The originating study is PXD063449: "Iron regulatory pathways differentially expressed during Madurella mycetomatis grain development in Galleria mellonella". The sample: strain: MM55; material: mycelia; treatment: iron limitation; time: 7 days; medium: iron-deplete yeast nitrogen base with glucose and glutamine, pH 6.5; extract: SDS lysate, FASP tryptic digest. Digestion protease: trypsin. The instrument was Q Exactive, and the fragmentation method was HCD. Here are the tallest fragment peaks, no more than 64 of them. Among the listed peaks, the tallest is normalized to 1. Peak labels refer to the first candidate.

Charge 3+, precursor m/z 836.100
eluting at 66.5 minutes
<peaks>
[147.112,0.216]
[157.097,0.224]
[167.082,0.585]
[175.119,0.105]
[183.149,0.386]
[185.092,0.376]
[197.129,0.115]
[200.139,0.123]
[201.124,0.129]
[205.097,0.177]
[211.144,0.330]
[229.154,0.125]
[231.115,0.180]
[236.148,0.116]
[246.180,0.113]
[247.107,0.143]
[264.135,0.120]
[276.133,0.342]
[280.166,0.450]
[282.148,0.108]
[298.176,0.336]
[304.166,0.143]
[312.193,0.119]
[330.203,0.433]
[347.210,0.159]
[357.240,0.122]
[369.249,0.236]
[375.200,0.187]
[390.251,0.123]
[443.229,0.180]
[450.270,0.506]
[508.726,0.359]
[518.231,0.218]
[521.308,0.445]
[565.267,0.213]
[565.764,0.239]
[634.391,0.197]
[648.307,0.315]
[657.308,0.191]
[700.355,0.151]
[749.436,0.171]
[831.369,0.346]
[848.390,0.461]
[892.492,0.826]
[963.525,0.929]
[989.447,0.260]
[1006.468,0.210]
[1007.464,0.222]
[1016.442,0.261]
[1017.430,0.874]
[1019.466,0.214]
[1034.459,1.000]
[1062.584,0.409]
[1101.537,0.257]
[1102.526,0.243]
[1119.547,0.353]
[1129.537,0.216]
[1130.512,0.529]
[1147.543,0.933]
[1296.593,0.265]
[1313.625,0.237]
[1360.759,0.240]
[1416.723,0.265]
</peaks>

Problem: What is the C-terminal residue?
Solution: K, that is, lysine.

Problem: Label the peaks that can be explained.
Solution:
| m/z | ion |
|---|---|
| 147.11 | y1 |
| 157.10 | internal PS-CO |
| 167.08 | internal PS-H2O |
| 183.15 | internal LP-CO |
| 185.09 | internal PS |
| 197.13 | y3++ |
| 201.12 | internal SL |
| 205.10 | internal GF |
| 211.14 | internal LP |
| 229.15 | y2-NH3 |
| 246.18 | y2 |
| 264.14 | a2 |
| 276.13 | internal AGF |
| 280.17 | internal LPS-H2O |
| 298.18 | internal LPS |
| 304.17 | internal GFV |
| 375.20 | internal AGFV |
| 450.27 | y4 |
| 508.73 | b9-H2O++ |
| 521.31 | y5 |
| 565.27 | b10-H2O++ |
| 565.76 | b10-NH3++ |
| 634.39 | y6 |
| 657.31 | b12-H2O++ |
| 831.37 | b7-NH3 |
| 848.39 | b7 |
| 892.49 | y9 |
| 963.53 | y10 |
| 1016.44 | b9-H2O |
| 1017.43 | b9-NH3 |
| 1034.46 | b9 |
| 1062.58 | y11 |
| 1119.55 | a10 |
| 1129.54 | b10-H2O |
| 1130.51 | b10-NH3 |
| 1147.54 | b10 |
| 1313.63 | b12-H2O |

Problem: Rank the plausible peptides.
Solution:
* QYVDRADGELPSLVAGSNIAGFVK (0.99)